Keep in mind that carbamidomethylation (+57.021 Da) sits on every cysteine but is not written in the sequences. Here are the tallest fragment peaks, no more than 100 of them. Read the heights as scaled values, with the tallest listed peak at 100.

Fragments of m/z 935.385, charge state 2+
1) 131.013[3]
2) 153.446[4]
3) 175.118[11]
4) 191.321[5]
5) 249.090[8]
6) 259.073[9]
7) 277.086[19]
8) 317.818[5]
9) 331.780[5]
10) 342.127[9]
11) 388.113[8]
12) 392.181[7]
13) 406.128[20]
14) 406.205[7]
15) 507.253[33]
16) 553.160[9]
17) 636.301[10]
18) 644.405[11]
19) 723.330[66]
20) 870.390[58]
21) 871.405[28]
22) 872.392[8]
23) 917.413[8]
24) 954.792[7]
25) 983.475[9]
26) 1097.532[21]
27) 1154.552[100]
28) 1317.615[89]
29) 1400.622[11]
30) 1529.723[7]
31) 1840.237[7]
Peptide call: M[Oxidation]EEM[Oxidation]YGNIFSETGSSR (0.99)
Modified residues: oxidation on M1 and oxidation on M4
Chemical formula: C76H116N20O31S2
Calculated monoisotopic mass: 1868.7557 Da
Intensity explained: 79%
Protein: Phospholipase B-like (LOC113499113, A0A7E5W3S0)
Species: Trichoplusia ni
Order not shown by the fragments: M1-E2, G13-S15
Ions assigned:
mz,ion
175.118,y1
406.205,y4
507.253,y5
636.301,y6
723.330,y7
870.390,y8
983.475,y9
1097.532,y10
1154.552,y11
1317.615,y12
277.086,b2
406.128,b3
553.160,b4
259.073,b2-H2O
388.113,b3-H2O
249.090,a2

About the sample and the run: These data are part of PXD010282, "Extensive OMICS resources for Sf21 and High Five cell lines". The study covers Spodoptera frugiperda and Trichoplusia ni. Sample conditions: strain: High Five; material: cells; extract: tryptic peptides, high pH reversed-phase prefractionated; method: MaxQuant Andromeda peak list, HCD FTMS. Proteins were digested with trypsin. Peaks come from MaxQuant's processed lists, in which most multiply charged fragments are given as 1+.